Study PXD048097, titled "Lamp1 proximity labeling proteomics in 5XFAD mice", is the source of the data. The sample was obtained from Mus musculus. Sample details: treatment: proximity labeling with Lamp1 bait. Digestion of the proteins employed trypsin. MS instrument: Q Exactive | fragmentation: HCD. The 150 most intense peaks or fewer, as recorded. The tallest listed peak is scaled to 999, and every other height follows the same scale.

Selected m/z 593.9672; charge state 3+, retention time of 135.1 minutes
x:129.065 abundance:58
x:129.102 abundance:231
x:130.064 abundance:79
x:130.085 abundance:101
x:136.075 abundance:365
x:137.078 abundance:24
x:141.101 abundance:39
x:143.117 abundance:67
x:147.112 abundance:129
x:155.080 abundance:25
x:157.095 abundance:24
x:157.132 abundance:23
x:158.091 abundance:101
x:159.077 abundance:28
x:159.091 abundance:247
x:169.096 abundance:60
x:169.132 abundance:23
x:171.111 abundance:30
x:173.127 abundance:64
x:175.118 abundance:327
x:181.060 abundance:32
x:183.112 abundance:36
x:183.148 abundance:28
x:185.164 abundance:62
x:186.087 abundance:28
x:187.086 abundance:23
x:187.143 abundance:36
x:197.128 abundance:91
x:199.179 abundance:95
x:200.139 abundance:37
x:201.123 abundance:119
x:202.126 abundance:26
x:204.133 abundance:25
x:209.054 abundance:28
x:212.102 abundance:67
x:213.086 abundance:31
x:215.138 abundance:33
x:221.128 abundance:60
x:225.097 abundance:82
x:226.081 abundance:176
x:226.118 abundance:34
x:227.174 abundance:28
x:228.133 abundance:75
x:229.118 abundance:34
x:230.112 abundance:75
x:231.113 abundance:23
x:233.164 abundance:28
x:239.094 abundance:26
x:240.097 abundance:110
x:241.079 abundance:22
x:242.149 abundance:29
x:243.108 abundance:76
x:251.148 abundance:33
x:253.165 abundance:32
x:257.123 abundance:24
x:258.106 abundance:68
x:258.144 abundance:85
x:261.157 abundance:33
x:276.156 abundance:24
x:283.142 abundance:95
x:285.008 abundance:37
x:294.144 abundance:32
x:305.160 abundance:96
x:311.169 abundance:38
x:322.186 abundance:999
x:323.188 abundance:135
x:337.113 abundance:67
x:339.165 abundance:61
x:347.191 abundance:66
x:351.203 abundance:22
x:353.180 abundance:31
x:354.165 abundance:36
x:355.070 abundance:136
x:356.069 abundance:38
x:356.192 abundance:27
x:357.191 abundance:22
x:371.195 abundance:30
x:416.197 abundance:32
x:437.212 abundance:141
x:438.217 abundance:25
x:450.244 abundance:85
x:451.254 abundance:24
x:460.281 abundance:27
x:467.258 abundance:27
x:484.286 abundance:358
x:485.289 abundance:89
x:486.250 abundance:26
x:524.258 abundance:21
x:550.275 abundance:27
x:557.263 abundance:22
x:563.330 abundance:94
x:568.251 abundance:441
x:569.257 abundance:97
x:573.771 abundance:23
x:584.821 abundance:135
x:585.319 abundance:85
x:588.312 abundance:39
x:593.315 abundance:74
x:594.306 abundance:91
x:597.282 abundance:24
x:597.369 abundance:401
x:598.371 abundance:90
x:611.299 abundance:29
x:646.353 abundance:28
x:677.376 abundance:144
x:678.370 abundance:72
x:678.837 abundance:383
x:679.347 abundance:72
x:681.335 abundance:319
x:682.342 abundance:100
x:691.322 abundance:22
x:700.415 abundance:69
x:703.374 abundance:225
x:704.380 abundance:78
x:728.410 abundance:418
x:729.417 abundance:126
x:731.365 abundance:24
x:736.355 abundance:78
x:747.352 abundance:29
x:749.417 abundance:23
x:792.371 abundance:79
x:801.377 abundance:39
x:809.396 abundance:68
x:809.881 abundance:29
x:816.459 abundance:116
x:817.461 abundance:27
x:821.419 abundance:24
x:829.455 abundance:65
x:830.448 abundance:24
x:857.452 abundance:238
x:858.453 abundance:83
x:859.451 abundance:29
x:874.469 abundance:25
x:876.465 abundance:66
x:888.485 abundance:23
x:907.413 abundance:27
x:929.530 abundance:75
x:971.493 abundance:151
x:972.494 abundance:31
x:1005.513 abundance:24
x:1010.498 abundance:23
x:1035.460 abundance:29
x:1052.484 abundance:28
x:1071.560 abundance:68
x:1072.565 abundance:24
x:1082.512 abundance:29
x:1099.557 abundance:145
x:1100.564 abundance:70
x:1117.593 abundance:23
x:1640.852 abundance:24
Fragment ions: 175.12 = y1 +R | 322.19 = y2 +F | 437.21 = y3 +D | 568.25 = y4 +M | 681.34 = y5 +I | 809.40 = y6 +Q | 1052.48 = y8 +EN | 484.29 = b4 | 597.37 = b5 +I | 728.41 = b6 +M | 857.45 = b7 +E | 971.49 = b8 +N | 486.25 = b8++ | 1099.56 = b9 +Q | 550.28 = b9++ | 158.09 = y1-NH3 | 305.16 = y2-NH3 | 792.37 = y6-NH3 | 1035.46 = y8-NH3 | 253.17 = b2-NH3 | 467.26 = b4-NH3 | 356.19 = b6-NH3++ | 700.42 = a6 | 829.46 = a7 | 1071.56 = a9 | 201.12 = int DI-CO | 229.12 = int DI | 242.15 = int QI | 243.11 = int NQ | 202.13 = int DI-CO isotope | 323.19 = y2 isotope | 438.22 = y3 isotope | 485.29 = b4 isotope | 569.26 = y4 isotope | 598.37 = b5 isotope | 682.34 = y5 isotope | 729.42 = b6 isotope | 858.45 = b7 isotope | 859.45 = b7 2nd isotope | 972.49 = b8 isotope | 1072.57 = a9 isotope | 1100.56 = b9 isotope
Proposed sequence: IRVDIMENQIMDFR (confidence 0.99)
Precursor mass error: -0.6 ppm; Cleavages seen: 10 of 13; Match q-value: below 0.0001; From protein: Glutathione S-transferase Mu 5 (Gstm5, P48774); Protein's organism: Mus musculus; Residues whose order the peaks leave open: I1-D4
Probably mixed in: QELLGWLAEK (2+, m/z 593.83): 147.11 = y1 | 258.11 = b2 | 276.16 = y2 | 347.19 = y3 | 646.35 = y5 | 703.37 = y6 | 816.46 = y7